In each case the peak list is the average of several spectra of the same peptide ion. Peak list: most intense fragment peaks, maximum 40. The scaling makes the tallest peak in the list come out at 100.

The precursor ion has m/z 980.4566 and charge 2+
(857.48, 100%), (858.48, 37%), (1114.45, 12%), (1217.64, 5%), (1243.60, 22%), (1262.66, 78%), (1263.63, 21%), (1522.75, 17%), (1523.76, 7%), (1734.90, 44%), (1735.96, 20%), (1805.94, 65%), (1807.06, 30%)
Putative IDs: {"(+304.21)-C(+57.02)YGGDSSTEPYIVAH": 0.60}
Fragment assignments: 857.48 [b_5], 858.48 [b_5 isotope], 1114.45 [b_8-18], 1243.60 [b_9-18]

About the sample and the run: This sample is of Arabidopsis thaliana origin. Precursor fragmentation: CID. Low-resolution MS/MS; allow 0.5 m/z on fragment masses.